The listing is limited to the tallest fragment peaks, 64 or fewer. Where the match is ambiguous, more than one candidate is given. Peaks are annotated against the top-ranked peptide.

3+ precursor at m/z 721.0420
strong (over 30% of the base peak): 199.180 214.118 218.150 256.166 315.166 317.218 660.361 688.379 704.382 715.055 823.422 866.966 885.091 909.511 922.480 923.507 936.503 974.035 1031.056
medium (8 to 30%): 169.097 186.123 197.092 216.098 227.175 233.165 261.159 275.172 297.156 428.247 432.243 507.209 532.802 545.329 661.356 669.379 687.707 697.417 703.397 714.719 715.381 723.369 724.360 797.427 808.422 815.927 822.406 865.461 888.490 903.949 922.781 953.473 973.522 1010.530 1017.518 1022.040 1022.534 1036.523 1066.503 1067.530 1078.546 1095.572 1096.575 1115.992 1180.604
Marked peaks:
ion	m/z
y(2) +QK	275.172
y(5) +WNL	688.379
y(7) +SI	888.490
y(8) +E	1017.518
y(13)^2	822.406
y(14)^2 +Y	903.949
y(15)^2 +V	953.473
b(3) +AAI	256.166
y(17)-H2O^2	1036.523
Suggested sequence: AAIVYHTKEMESIWNLQK
Estimated probability: 90%
Modifications: none
Elemental formula: C98H153N25O28S
Theoretical neutral mass: 2160.1038 Da
Share of listed intensity explained: 12%
Cleavages seen: 7 of 17
Protein: FMR1-interacting protein NUFIP2 (Nufip2, Q5F2E7)
Residues: 657-674
Neutral mass: 2160.104 Da
Stretches of unproven order: A1-I3, H6-M10, S12-I13, W14-L16, Q17-K18

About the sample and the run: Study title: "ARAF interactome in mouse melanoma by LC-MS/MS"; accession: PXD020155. The sample was prepared from Mus musculus. The digestion used trypsin. MS2 spectra: HCD, acquired on Q Exactive HF-X.